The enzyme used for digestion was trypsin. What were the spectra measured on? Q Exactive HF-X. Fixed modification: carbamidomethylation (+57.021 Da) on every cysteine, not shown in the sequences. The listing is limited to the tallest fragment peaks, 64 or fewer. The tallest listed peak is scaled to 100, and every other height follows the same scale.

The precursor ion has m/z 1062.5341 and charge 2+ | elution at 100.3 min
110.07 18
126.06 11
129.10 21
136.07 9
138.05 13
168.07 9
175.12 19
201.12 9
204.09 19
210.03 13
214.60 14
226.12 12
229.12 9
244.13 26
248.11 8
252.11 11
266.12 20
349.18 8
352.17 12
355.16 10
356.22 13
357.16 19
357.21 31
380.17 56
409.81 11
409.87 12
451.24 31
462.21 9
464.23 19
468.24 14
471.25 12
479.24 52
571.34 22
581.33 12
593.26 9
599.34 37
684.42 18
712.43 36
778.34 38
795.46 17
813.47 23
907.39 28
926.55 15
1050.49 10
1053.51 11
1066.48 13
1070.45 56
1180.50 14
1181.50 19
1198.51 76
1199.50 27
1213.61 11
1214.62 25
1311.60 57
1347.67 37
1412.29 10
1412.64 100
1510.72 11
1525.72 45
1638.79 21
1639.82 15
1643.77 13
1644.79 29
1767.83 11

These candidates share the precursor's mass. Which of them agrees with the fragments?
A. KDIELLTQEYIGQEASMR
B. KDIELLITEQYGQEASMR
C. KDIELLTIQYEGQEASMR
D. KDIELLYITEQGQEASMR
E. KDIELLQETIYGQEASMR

KDIELLTIQYEGQEASMR, candidate C. Ion types: b and y; matched: 14 for A, 14 for B, 18 for C, 12 for D and 12 for E.

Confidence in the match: 99%
Matched peaks:
136.07 immonium Y
175.12 y1
226.12 b2-H2O
229.12 internal DI
244.13 b2
356.22 internal IEL
357.21 b3
464.23 y4
468.24 b4-H2O
571.34 a5
581.33 b5-H2O
593.26 y5
599.34 b5
684.42 a6
712.43 b6
778.34 y7
795.46 b7-H2O
813.47 b7
907.39 y8
926.55 b8
1053.51 precursor-H2O 2+
1070.45 y9
1180.50 y10-H2O
1181.50 y10-NH3
1198.51 y10
1311.60 y11
1412.64 y12
1525.72 y13
1638.79 y14
1767.83 y15